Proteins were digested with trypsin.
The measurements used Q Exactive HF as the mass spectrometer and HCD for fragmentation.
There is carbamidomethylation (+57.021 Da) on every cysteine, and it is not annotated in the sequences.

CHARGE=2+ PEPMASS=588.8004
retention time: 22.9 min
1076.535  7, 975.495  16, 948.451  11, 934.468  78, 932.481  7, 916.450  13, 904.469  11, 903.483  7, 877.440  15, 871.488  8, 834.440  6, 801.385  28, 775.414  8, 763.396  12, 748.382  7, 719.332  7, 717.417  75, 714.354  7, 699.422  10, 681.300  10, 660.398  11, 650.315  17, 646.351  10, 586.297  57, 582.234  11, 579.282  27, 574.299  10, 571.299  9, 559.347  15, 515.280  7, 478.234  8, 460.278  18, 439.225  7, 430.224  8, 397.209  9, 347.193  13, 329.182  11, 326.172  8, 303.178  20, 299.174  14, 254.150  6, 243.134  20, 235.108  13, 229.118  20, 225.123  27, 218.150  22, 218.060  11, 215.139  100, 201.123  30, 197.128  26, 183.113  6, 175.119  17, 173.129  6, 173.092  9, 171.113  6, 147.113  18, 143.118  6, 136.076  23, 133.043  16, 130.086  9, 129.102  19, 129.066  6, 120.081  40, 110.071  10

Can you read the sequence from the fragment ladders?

The neutral mass is 1175.586 Da for the 2+ precursor at m/z 588.8004.

Start at 19.018 (water plus a proton) and follow the y series from the C-terminus:
y1 147.113: +128.095 = K
y2 218.150: +71.037 = A
y3 347.193: +129.043 = E
y4 460.278: +113.085 = L/I
y5 559.347: +99.069 = V
y6 660.398: +101.051 = T
y7 717.417: +57.019 = G
y8 877.440: +160.023 = C(+57.02)
y9 934.468: +57.028 = G
Intact peptide (MH+) less the final y ion: 242.13 = a gap that may be E + L/I, or K + N (this step gives no order)

So far the sequence reads (242.13 Da)GCGTVLEAK, with masses in place of the unread parts. Each L may be isoleucine.

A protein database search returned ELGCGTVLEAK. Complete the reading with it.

242.13 = EL (calculated 242.127)
The whole peptide comes to 1175.586 Da, against 1175.586 measured.

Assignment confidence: 99%
What each peak is:
* 129.102 = y1-H2O
* 130.086 = y1-NH3
* 133.043 = imm. C(cam)
* 143.118 = int(LG-CO)
* 147.113 = y1
* 171.113 = int(LG)
* 201.123 = y2-NH3
* 215.139 = a2
* 218.060 = int(GC)
* 218.150 = y2
* 225.123 = b2-H2O
* 243.134 = b2
* 329.182 = y3-H2O
* 347.193 = y3
* 430.224 = y8-H2O(2+)
* 439.225 = y8(2+)
* 460.278 = y4
* 515.280 = y10-H2O(2+)
* 559.347 = y5
* 660.398 = y6
* 717.417 = y7
* 877.440 = y8
* 916.450 = y9-H2O
* 934.468 = y9